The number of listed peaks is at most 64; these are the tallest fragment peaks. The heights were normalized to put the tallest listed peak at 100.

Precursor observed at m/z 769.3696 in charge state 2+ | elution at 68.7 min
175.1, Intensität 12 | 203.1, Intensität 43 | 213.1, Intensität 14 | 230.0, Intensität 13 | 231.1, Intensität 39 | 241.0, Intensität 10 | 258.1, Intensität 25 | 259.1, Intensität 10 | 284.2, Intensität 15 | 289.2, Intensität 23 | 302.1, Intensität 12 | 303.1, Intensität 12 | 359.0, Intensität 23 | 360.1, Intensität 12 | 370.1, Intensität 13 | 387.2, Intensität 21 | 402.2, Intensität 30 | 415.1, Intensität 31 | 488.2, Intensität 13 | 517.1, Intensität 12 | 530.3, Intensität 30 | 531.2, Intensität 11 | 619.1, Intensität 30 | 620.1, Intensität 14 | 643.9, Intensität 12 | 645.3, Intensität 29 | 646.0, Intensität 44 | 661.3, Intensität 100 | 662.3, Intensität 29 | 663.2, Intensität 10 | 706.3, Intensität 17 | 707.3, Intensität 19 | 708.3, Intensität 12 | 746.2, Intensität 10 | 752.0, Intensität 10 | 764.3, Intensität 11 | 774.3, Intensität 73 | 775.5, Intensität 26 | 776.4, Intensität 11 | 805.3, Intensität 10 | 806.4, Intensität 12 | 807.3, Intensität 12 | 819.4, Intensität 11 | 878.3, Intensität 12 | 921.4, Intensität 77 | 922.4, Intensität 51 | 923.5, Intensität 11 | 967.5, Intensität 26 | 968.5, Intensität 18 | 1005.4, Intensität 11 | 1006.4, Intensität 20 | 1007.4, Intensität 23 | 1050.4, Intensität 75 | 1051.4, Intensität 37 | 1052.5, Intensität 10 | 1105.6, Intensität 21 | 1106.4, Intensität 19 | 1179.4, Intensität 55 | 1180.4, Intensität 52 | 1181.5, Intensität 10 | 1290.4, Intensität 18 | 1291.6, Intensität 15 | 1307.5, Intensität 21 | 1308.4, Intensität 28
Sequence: TEQEEFIMQINR, 99%
Elemental formula: C65H104N18O23S | Mass error: +0.3 ppm | Explained intensity: 51% | Backbone bonds with an ion: 10 of 11 | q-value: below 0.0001 | Source protein: Uncharacterized protein (HMPREF0389_00414, D6GS58) | Location: 74-85 | Taxon: Filifactor alocis | Neutral mass: 1536.725 Da
Peak annotations:
y1	175.1
a2	203.1
b2	231.1
y2	289.2
b3	359.0
y3	402.2
b4	488.2
y4	530.3
y4 13C	531.2
y5	661.3
y5 13C	662.3
b6-H2O	746.2
b6	764.3
y6	774.3
y6 13C	775.5
y7	921.4
y7 13C	922.4
y8	1050.4
y8 13C	1051.4
y9	1179.4
y10	1307.5

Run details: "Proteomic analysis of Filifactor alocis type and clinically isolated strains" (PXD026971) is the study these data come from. Taxon: Filifactor alocis. The study compares the whole proteomes of a Filifactor alocis reference strain and nine clinical oral isolates by label-free quantification, in triplicate cultures per strain. Strains carrying the RTX toxin gene ftxA are compared with strains lacking it. Plate-grown cells (FAA, anaerobic, 3 days) suspended in PBS, digested with PreOmics iST kit; nano-LC C18 (EASY-Spray) 110 min gradient, Orbitrap Fusion DDA, HCD ion trap MS/MS; pooled reference sample for Progenesis label-free quantification. Conditions of this sample: material: cells; medium: fastidious anaerobe agar; time: 3 days; extract: tryptic digest (PreOmics iST). Proteolysis was carried out with trypsin. Setup: Orbitrap Fusion, HCD. The fragment scans are low resolution (about ±0.5 m/z).